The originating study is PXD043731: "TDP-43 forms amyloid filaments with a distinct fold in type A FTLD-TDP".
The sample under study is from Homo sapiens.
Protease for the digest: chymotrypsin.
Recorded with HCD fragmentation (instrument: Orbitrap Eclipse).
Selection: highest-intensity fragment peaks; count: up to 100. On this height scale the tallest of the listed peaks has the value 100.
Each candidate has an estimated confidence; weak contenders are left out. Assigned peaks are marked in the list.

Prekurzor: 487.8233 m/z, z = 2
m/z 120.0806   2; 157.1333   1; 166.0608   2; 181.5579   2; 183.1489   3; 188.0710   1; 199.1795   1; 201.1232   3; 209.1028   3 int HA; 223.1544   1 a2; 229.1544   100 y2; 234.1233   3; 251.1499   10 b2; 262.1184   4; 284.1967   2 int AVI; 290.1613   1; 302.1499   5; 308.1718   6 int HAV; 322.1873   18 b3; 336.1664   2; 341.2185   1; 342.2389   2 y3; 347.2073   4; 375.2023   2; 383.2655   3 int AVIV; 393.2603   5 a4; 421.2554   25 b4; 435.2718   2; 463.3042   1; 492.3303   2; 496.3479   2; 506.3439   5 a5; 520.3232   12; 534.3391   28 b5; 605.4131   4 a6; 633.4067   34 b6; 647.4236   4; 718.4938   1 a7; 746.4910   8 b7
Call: IHAVIVLPL (fairly confident, 90%); or IHGLLVLPL (doubtful, 5%)
Molecular formula: C48H83N11O10
Calculated monoisotopic mass: 973.6324 Da
Precursor error: -0.4 ppm
Backbone bonds with an ion: 6 of 8
Source protein: Excitatory amino acid transporter 1 (SLC1A3, P43003)
Protein positions: 327-335
Species: Homo sapiens